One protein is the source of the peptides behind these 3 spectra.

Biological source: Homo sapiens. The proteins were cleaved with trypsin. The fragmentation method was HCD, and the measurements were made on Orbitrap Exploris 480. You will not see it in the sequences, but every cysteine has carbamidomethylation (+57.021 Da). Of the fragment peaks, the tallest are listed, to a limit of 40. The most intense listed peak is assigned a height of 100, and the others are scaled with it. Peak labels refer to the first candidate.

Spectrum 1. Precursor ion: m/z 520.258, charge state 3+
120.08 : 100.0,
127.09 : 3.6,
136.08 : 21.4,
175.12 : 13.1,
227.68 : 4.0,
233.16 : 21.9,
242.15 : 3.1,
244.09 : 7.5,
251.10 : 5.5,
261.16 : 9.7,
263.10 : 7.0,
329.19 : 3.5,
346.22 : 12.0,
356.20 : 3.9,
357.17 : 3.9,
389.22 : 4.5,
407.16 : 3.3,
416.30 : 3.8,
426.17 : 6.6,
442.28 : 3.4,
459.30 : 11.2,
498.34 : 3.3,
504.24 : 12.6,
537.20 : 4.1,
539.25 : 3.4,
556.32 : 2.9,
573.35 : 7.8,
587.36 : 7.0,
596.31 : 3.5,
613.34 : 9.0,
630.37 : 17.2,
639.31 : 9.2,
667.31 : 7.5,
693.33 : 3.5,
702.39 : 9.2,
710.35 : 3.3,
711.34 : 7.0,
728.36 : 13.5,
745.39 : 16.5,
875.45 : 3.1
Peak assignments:
- 120.08: immonium F
- 233.16: a2
- 136.08: immonium Y
- 630.37: y5
- 745.39: y6
- 728.36: y6-NH3
- 175.12: y1
- 504.24: b4
- 346.22: y2
- 459.30: y3
- 261.16: b2
- 639.31: a5
- 613.34: y5-NH3
- 573.35: y4
- 244.09: internal QD
- 667.31: b5
- 263.10: internal FD
- 426.17: internal DYF
- 389.22: b3
- 357.17: internal LQD
- 329.19: y2-NH3
- 442.28: y3-NH3
- 407.16: internal QDY
- 242.15: internal LQ
- 556.32: y4-NH3
Peptide: FLQDYFDGNLK(carb)R
Reliability: highly likely, 90%

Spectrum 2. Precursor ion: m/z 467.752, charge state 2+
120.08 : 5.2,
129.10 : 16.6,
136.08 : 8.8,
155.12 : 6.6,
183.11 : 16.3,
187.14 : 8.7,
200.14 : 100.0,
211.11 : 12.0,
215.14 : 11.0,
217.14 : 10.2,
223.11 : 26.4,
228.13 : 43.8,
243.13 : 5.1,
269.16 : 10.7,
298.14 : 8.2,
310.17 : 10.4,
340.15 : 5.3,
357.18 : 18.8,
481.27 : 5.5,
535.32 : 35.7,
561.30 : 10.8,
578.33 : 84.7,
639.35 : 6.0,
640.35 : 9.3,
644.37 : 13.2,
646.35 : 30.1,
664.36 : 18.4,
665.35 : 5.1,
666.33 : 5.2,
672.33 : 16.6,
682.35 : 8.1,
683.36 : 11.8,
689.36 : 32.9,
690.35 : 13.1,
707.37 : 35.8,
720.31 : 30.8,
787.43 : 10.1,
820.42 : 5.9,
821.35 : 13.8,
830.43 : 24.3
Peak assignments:
- 200.14: a2
- 578.33: y4
- 228.13: b2
- 707.37: y5
- 689.36: y5-H2O
- 357.18: b3
- 129.10: y1-H2O
- 211.11: b2-NH3
- 215.14: internal LE-CO
- 561.30: y4-NH3
- 269.16: internal PK(carb)
- 310.17: y2
- 136.08: immonium Y
- 481.27: y3
- 340.15: b3-NH3
- 243.13: internal LE
Peptide: NLEPK(carb)YK
Reliability: highly likely, 90%

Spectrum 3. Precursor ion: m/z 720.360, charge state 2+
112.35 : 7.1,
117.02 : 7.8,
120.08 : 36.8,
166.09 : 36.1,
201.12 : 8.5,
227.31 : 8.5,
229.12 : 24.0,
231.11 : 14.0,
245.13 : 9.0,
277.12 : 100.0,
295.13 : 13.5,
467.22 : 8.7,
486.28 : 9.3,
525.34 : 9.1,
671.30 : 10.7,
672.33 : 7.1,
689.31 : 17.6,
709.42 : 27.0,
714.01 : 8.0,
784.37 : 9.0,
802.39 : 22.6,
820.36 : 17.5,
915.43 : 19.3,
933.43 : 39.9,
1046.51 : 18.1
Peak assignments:
- 277.12: y2-H2O
- 933.43: b10
- 120.08: immonium F
- 166.09: y1
- 229.12: internal VE
- 802.39: b9
- 915.43: b10-H2O
- 1046.51: b11
- 689.31: b8
- 295.13: y2
- 671.30: b8-H2O
- 245.13: internal LM
- 784.37: b9-H2O
- 201.12: b2
Peptide: ISDTGSAGLMLVEF
Reliability: almost certain, 99%

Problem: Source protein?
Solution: Protein disulfide-isomerase A3 (PDIA3, P30101).

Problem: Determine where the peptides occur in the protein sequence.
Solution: ISDTGSAGLMLVEF (39-52), FLQDYFDGNLKR (352-363), NLEPKYK (411-417).

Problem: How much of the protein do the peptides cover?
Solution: 33 of 505 residues; coverage 7%.